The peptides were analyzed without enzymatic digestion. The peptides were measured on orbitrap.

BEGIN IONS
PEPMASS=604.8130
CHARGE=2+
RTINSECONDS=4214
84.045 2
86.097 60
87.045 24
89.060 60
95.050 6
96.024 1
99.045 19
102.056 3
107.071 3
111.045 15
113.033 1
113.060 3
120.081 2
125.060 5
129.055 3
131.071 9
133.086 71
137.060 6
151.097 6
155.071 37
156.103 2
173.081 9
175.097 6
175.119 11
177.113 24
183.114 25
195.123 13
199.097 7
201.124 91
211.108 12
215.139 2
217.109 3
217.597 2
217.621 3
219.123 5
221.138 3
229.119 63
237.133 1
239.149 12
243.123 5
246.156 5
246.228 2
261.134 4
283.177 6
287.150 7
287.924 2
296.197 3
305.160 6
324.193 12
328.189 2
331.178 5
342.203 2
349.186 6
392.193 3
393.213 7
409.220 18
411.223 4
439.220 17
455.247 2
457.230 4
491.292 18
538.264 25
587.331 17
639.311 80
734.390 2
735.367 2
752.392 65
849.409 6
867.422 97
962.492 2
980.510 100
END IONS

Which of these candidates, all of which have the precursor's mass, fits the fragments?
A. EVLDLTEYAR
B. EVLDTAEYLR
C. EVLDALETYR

The answer is A, EVLDLTEYAR.

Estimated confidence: high, 99%
Marked peaks: imm E-H2O = 84.045 | imm L/I = 86.097 | a1 = 102.056 | y1 = 175.119 | a2 = 201.124 | b2-H2O = 211.108 | internal LT = 215.139 | b2 = 229.119 | y2 = 246.156 | b3-H2O = 324.193 | internal VLD = 328.189 | b3 = 342.203 | y3-NH3 = 392.193 | y3 = 409.220 | b4-H2O = 439.220 | b4 = 457.230 | y4 = 538.264 | y5 = 639.311 | y6-H2O = 734.390 | y6-NH3 = 735.367 | y6 = 752.392 | y7-H2O = 849.409 | y7 = 867.422 | y8-H2O = 962.492 | y8 = 980.510